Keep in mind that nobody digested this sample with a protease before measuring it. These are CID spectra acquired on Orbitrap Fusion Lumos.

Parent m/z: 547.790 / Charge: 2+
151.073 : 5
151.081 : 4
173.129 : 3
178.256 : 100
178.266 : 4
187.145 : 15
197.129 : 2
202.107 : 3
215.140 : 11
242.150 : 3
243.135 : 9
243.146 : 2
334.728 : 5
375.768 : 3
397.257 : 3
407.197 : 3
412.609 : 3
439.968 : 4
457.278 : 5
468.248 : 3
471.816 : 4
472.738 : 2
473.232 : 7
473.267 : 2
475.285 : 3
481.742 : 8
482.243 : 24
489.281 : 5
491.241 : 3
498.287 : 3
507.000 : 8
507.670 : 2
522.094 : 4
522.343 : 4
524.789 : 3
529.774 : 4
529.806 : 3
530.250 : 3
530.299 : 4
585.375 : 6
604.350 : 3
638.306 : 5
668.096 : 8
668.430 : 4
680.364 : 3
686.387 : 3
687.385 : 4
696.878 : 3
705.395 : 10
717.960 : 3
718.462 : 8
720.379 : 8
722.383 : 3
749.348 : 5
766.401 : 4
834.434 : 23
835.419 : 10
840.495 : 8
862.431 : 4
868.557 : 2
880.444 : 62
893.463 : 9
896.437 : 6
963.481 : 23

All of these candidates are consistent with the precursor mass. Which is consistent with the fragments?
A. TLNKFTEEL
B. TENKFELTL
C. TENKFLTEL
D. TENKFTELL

Selected: A, TLNKFTEEL.

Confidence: confident, 99%
Fragment annotation:
ion	m/z
a2	187.145
b2-H2O	197.129
b2	215.140
y2-H2O	243.135
int(NK)	243.146
b4	457.278
b8(2+)	482.243
y4	491.241
b5	604.350
y5	638.306
b6-H2O	687.385
b6	705.395
y6	766.401
b7	834.434
y7-H2O	862.431
y7	880.444
b8	963.481